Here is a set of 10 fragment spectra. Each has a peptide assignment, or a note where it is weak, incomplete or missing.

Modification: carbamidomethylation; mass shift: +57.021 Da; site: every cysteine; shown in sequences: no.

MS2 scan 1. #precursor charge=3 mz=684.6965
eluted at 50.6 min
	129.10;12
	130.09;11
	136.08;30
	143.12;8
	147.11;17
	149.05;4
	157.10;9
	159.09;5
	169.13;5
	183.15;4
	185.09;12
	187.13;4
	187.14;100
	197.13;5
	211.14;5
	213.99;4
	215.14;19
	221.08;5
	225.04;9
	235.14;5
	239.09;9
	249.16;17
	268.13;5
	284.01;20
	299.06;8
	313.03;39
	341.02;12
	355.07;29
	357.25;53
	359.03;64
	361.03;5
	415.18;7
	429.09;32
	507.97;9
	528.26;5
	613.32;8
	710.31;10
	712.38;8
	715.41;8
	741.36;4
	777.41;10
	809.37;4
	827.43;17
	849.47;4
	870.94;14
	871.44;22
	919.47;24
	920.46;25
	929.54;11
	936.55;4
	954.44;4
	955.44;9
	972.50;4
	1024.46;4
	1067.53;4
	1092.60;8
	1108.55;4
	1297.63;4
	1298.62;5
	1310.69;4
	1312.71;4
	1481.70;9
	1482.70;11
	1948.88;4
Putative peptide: TLPSTEISMYTLSRDPLK
Estimated confidence: 99%
Matched intensity: 46% | Residues the ladder does not order: T1-L2, T5-E6, S8-M9, T11-L12, S13-D15, P16-L17
Peak assignments: 129.10 -> y1-H2O, 130.09 -> y1-NH3, 136.08 -> imm. Y, 147.11 -> y1, 187.14 -> a2, 197.13 -> b2-H2O, 215.14 -> b2, 357.25 -> y3, 415.18 -> internal PSTE, 528.26 -> internal PSTEI, 613.32 -> y16+++, 712.38 -> y12++, 715.41 -> y6, 827.43 -> y14++, 870.94 -> y15++, 871.44 -> y15++ isotope, 919.47 -> y16++, 929.54 -> y8, 1092.60 -> y9, 1310.69 -> y11

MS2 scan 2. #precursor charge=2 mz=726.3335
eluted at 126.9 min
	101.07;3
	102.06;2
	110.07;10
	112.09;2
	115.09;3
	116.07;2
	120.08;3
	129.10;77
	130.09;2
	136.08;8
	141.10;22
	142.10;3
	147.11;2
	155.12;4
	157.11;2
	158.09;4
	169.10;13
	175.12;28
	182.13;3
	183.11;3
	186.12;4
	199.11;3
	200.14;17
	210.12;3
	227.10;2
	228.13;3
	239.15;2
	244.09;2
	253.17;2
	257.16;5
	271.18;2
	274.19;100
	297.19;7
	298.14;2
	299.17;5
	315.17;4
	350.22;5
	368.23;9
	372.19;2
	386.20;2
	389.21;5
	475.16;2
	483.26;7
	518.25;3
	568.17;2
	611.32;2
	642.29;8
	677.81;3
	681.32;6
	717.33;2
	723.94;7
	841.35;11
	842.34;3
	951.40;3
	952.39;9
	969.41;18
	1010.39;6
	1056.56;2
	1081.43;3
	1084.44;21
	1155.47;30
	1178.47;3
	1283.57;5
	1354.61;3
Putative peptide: PAKADQCYEDVR
Estimated confidence: 99%
Matched intensity: 71% | Residues the ladder does not order: none
Peak assignments: 101.07 -> imm. Q, 102.06 -> imm. E, 112.09 -> imm. R-NH3, 136.08 -> imm. Y, 141.10 -> a2, 157.11 -> y1-H2O, 158.09 -> y1-NH3, 169.10 -> b2, 175.12 -> y1, 200.14 -> internal AK, 244.09 -> internal DQ, 257.16 -> y2-NH3, 271.18 -> internal AKA, 274.19 -> y2, 297.19 -> b3, 315.17 -> internal KAD, 350.22 -> b4-H2O, 368.23 -> b4, 372.19 -> y3-NH3, 386.20 -> internal AKAD, 389.21 -> y3, 475.16 -> internal ADQC, 483.26 -> b5, 518.25 -> y4, 568.17 -> internal CYED, 611.32 -> b6, 642.29 -> y10++, 677.81 -> y11++, 681.32 -> y5, 717.33 -> prec-H2O++, 841.35 -> y6, 951.40 -> y7-H2O, 952.39 -> y7-NH3, 969.41 -> y7, 1084.44 -> y8, 1155.47 -> y9, 1178.47 -> b10, 1283.57 -> y10, 1354.61 -> y11

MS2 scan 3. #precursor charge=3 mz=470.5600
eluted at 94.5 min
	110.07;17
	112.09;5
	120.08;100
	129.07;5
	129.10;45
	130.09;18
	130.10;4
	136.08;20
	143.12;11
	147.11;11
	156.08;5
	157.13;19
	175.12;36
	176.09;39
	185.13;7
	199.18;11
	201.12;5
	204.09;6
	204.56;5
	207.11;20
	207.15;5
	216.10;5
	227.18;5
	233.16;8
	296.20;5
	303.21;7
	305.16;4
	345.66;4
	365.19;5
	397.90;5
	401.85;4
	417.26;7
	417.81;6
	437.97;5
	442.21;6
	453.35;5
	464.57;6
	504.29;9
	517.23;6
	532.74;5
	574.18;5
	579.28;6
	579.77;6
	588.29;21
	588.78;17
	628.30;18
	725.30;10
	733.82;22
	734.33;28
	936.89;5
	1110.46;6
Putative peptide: YAMYVMFSNVGK
Estimated confidence: 60%
Peak assignments: 120.08 -> imm. F, 129.10 -> y1-H2O, 130.09 -> y1-NH3, 136.08 -> imm. Y, 147.11 -> y1, 207.11 -> a2, 579.28 -> y10-H2O++, 579.77 -> y10-NH3++, 588.29 -> y10++

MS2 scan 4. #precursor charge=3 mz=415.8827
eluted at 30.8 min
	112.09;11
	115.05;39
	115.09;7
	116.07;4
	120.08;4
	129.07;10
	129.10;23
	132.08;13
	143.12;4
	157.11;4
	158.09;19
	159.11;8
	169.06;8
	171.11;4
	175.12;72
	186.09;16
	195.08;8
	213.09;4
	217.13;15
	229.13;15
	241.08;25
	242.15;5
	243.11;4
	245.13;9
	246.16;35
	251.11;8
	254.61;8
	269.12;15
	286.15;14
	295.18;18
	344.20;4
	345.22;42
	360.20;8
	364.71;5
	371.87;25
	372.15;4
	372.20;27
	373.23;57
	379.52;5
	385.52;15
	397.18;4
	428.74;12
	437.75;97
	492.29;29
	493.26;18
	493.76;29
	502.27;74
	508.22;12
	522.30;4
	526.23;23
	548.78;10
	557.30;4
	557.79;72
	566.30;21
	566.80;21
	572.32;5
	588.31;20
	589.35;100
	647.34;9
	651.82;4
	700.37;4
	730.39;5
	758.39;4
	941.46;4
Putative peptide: GGQEERPFVAR
Estimated confidence: 99%
Matched intensity: 70% | Residues the ladder does not order: none
Peak assignments: 112.09 -> imm. R-NH3, 115.05 -> b2, 120.08 -> imm. F, 143.12 -> internal VA-CO, 157.11 -> y1-H2O, 158.09 -> y1-NH3, 171.11 -> internal VA, 175.12 -> y1, 186.09 -> internal GQ, 217.13 -> internal PF-CO, 229.13 -> y2-NH3, 243.11 -> b3, 245.13 -> internal PF, 246.16 -> y2, 286.15 -> internal ER, 295.18 -> y5++, 344.20 -> internal PFV, 345.22 -> y3, 364.71 -> y6-NH3++, 372.15 -> b4, 373.23 -> y6++, 428.74 -> y7-H2O++, 437.75 -> y7++, 492.29 -> y4, 493.26 -> y8-H2O++, 502.27 -> y8++, 557.30 -> y9-H2O++, 557.79 -> y9-NH3++, 566.30 -> y9++, 566.80 -> y9++ isotope, 572.32 -> y5-NH3, 589.35 -> y5

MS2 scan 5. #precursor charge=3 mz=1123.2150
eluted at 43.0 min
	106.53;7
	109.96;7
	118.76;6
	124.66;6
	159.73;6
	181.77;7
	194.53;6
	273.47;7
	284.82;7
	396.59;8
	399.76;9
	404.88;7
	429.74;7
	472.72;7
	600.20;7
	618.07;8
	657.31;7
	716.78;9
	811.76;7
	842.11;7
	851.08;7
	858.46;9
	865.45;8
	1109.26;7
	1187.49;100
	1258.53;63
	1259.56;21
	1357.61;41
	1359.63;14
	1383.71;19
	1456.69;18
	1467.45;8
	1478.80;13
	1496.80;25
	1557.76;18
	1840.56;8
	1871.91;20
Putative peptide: (+42.01)-STTPGRQITSGPSAIGGSITVVAPDSCAPCQPR
Estimated confidence: 60%
Peak assignments: 657.31 -> y5, 865.45 -> b8-H2O, 1187.49 -> y10, 1258.53 -> y11, 1357.61 -> y12, 1383.71 -> b14, 1456.69 -> y13, 1478.80 -> b15-H2O, 1496.80 -> b15, 1871.91 -> y18

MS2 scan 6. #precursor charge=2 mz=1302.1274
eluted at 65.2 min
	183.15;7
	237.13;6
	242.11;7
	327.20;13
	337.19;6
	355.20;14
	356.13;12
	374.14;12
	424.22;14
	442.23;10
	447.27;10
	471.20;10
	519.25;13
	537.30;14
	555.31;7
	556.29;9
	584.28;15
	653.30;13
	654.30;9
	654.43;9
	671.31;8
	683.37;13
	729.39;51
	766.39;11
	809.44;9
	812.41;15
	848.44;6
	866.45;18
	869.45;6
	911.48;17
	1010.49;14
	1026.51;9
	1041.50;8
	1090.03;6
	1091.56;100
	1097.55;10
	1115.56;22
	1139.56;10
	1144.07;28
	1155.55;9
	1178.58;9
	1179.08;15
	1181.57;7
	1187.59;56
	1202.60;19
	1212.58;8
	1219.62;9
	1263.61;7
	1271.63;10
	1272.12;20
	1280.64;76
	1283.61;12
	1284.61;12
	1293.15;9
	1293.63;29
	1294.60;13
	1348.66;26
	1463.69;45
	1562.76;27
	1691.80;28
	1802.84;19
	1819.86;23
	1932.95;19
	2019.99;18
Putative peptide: (+43.01)-WSGPLSLQEVDEQPQHPLHVTY
Estimated confidence: 99%
Matched intensity: 63% | Residues the ladder does not order: P14-Q15, P17-Y22
Peak assignments: 237.13 -> internal HV, 242.11 -> internal SGP, 355.20 -> internal SGPL, 356.13 -> b3-H2O, 374.14 -> b3, 447.27 -> internal PLHV, 471.20 -> b4, 556.29 -> a5, 584.28 -> b5, 653.30 -> b6-H2O, 671.31 -> b6, 729.39 -> y6, 766.39 -> b7-H2O, 848.44 -> y7-H2O, 866.45 -> y7, 1010.49 -> y17++, 1041.50 -> b9, 1091.56 -> y9, 1115.56 -> y19++, 1144.07 -> y20++, 1178.58 -> y21-H2O++, 1179.08 -> y21-NH3++, 1187.59 -> y21++, 1202.60 -> y10-NH3, 1219.62 -> y10, 1348.66 -> y11, 1463.69 -> y12, 1562.76 -> y13, 1691.80 -> y14, 1802.84 -> y15-NH3, 1819.86 -> y15, 1932.95 -> y16, 2019.99 -> y17

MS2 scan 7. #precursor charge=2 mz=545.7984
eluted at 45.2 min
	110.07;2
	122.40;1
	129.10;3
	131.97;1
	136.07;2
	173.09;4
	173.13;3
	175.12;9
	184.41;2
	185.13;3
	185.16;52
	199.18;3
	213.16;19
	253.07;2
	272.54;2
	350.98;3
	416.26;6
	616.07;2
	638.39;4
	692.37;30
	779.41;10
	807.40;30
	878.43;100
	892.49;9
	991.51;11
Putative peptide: VLADFEQLR
Estimated confidence: 99%
Matched intensity: 83% | Residues the ladder does not order: F5-E6, Q7-L8
Peak assignments: 175.12 -> y1, 185.13 -> internal LA, 185.16 -> a2, 213.16 -> b2, 416.26 -> y3, 692.37 -> y5, 807.40 -> y6, 878.43 -> y7, 991.51 -> y8

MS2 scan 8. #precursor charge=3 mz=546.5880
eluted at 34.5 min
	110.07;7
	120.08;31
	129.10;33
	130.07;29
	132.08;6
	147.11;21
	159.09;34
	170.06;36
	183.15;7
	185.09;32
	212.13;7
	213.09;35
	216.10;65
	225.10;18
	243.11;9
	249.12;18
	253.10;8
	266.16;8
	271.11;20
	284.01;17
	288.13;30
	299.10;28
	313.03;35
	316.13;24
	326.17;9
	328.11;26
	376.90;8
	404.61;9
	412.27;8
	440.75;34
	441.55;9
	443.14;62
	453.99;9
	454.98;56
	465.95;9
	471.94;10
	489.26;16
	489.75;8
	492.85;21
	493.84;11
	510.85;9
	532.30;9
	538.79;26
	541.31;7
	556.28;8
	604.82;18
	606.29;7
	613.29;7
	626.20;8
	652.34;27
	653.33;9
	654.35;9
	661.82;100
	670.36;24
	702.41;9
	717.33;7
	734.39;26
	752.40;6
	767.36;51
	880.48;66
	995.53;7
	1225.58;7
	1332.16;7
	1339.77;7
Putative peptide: WEPDDDPIEEHKK
Estimated confidence: 99%
Matched intensity: 42% | Residues the ladder does not order: W1-E2, P7-I8, H11-K12
Peak assignments: 110.07 -> imm. H, 129.10 -> y1-H2O, 147.11 -> y1, 159.09 -> imm. W, 288.13 -> a2, 316.13 -> b2, 326.17 -> internal DPI, 328.11 -> internal PDD, 412.27 -> y3, 440.75 -> y7++, 441.55 -> y11+++, 443.14 -> internal PDDD, 489.26 -> y8-H2O++, 489.75 -> y8-NH3++, 541.31 -> y4, 606.29 -> internal PIEEH, 613.29 -> y10++, 652.34 -> y5-H2O, 653.33 -> y5-NH3, 661.82 -> y11++, 670.36 -> y5, 717.33 -> y12-H2O++, 734.39 -> internal PIEEHK, 995.53 -> y8, 1225.58 -> y10

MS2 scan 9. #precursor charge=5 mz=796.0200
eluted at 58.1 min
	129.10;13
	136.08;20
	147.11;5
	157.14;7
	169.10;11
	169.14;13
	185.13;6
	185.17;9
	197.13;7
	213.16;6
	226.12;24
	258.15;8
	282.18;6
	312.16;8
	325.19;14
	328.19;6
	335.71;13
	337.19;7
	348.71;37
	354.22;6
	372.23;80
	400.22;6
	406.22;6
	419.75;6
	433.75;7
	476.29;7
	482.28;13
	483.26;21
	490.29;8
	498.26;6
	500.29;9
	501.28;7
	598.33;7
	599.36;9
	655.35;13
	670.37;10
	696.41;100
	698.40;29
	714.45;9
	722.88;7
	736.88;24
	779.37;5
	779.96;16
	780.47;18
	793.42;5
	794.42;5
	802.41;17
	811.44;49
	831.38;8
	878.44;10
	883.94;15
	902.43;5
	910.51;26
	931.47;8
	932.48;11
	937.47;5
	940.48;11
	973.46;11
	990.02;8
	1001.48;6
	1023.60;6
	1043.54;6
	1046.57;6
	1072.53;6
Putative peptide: MKVEVLPALTDNYMYLVIDDETKEAAIVDPVQPQK
Estimated confidence: 60%
Peak assignments: 129.10 -> y1-H2O, 136.08 -> imm. Y, 147.11 -> y1, 157.14 -> internal AL-CO, 169.10 -> internal PA, 169.14 -> internal PV-CO, 185.13 -> internal AL, 185.17 -> internal VL-CO, 197.13 -> internal PV, 213.16 -> internal VL, 226.12 -> internal QP, 258.15 -> y2-NH3, 282.18 -> internal LPA, 312.16 -> internal VDP, 325.19 -> internal PVQ, 328.19 -> internal VEV, 348.71 -> y6++, 354.22 -> y3-H2O, 372.23 -> y3, 400.22 -> internal KEAA, 406.22 -> y7++, 482.28 -> y4-H2O, 483.26 -> y4-NH3, 498.26 -> internal PALTD, 500.29 -> y4, 599.36 -> y5, 696.41 -> y6, 794.42 -> y7-NH3, 811.44 -> y7, 910.51 -> y8, 932.48 -> b16-H2O++, 990.02 -> y18-NH3++, 1023.60 -> y9

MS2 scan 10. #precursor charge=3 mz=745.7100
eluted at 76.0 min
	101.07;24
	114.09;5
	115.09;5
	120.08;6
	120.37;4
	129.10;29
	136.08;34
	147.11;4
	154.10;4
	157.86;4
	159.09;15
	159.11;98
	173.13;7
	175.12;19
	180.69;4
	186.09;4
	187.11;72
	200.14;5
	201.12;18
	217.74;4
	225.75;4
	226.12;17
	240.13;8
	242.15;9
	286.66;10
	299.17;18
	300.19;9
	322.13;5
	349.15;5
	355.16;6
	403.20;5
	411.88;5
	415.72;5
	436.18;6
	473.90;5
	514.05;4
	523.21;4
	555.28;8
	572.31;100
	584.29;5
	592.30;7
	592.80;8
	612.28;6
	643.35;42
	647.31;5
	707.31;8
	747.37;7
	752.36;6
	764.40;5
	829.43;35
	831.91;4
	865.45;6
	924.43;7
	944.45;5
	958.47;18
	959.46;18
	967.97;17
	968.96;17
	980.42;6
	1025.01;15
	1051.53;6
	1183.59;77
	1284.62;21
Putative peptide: SVLSSGYQKTPQEWAPQTAR with an M+1 precursor
Estimated confidence: 90%
Matched intensity: 72% | Residues the ladder does not order: S1-V2, S4-T10, P11-Q12, P16-A19
Peak assignments: 101.07 -> imm. Q, 136.08 -> imm. Y, 159.09 -> imm. W, 159.11 -> a2, 173.13 -> internal LS-CO, 175.12 -> y1, 187.11 -> b2, 201.12 -> internal LS, 226.12 -> internal PQ, 286.66 -> y5++, 300.19 -> b3, 349.15 -> internal GYQ, 355.16 -> internal PQE, 436.18 -> internal SGYQ, 555.28 -> y5-NH3, 572.31 -> y5, 592.30 -> y10++, 592.80 -> y10++ isotope, 612.28 -> internal PQEWA, 643.35 -> y6, 829.43 -> y7, 831.91 -> b15++, 958.47 -> y8, 959.46 -> y17-NH3++, 967.97 -> y17++, 1051.53 -> b10, 1183.59 -> y10

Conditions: The biological source of the sample is Homo sapiens. Method used for fragmentation: HCD.